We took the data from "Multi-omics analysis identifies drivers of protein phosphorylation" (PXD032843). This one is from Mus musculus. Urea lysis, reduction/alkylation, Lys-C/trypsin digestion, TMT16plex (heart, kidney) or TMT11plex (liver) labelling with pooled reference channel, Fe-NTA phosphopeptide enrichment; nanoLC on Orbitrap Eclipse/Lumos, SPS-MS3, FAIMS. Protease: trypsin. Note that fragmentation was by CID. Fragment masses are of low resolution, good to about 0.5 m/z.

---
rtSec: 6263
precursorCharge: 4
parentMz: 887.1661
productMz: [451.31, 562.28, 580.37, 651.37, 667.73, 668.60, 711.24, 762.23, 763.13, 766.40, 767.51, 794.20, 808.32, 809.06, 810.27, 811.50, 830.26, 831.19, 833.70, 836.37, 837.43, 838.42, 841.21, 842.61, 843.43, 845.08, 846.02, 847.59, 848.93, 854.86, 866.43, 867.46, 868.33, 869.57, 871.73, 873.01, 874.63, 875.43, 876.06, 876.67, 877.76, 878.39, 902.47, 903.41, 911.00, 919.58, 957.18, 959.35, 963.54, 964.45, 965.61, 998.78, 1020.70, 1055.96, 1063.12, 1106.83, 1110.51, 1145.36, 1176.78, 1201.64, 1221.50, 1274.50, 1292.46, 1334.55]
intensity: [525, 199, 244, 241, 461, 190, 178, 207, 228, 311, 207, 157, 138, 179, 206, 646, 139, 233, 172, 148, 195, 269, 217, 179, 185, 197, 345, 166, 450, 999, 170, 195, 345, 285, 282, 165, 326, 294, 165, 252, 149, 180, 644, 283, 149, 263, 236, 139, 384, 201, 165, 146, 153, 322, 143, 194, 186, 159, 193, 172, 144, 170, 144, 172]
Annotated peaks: 451.31 y1 | 580.37 y2 | 651.37 y3 | 766.40 y4 | 1110.51 y8 | 919.58 y15++ | 998.78 y17++ | 1063.12 y18++ | 1106.83 y19++ | 1221.50 b8 | 1334.55 b9 | 811.50 b12++ | 878.39 y5-NH3 | 836.37 b5-H3PO4 | 902.47 b14-H2O++
Suggested sequence: (+304.21)-EEGS(+79.97)FTEGLSEASLPSGLMEGSAEDAEK(+304.21) (confidence 75%); or (+304.21)-EEGSFT(+79.97)EGLSEASLPSGLMEGSAEDAEK(+304.21) (confidence 10%)
Too few site-determining ions to place the modification firmly.
From protein: Caveolae-associated protein 2 (Cavin2, Q63918) | Species: Mus musculus | Precursor neutral mass: 3544.635 Da